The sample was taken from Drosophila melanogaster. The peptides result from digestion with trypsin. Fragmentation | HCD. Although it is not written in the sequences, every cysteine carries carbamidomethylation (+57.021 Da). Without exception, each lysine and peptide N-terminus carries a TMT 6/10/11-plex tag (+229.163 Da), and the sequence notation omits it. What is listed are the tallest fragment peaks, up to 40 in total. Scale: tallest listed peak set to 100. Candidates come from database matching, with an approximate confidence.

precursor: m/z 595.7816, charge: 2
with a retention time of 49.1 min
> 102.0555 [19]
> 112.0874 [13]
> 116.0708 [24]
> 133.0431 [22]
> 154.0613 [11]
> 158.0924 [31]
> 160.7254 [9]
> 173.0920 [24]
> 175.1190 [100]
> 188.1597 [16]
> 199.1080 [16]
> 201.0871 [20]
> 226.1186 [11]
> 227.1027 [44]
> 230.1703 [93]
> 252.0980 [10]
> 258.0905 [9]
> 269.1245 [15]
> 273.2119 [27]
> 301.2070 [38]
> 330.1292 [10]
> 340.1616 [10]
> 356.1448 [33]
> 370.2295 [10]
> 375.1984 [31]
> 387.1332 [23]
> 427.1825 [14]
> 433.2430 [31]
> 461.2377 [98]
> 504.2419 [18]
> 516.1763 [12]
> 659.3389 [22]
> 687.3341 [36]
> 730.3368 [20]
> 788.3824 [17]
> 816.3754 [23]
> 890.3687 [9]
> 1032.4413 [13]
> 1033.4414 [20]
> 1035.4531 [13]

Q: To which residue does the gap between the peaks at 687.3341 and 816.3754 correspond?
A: Spacing 129.0413 -> glutamate (E), residue mass 129.0426.

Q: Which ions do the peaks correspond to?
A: 175.1190 (y1 +R) | 375.1984 (y3 +AE) | 504.2419 (y4 +E) | 730.3368 (y6 +PE) | 890.3687 (y7 +C) | 301.2070 (b1 +A) | 461.2377 (b2 +C) | 687.3341 (b4 +PE) | 816.3754 (b5 +E) | 158.0924 (y1-NH3) | 273.2119 (a1) | 433.2430 (a2) | 659.3389 (a4) | 788.3824 (a5) | 173.0920 (internal-EA-CO) | 199.1080 (internal-PE-CO) | 201.0871 (internal-EA) | 227.1027 (internal-PE) | 258.0905 (internal-CP) | 330.1292 (internal-EEA) | 356.1448 (internal-PEE) | 387.1332 (internal-CPE) | 427.1825 (internal-PEEA) | 516.1763 (internal-CPEE) | 102.0555 (imm(E)) | 112.0874 (imm(R-NH3)) | 133.0431 (imm(C(cam))) | 230.1703 (tag ion)

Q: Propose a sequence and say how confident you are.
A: ACPEEAER, 0.90

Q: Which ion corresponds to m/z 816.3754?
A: The m/z 816.3754 peak is b5, meaning the first 5 residues (ACPEE), charge 1+.

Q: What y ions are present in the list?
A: y1, y3, y4, y6 and y7.

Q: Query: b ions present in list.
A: b1, b2, b4 and b5.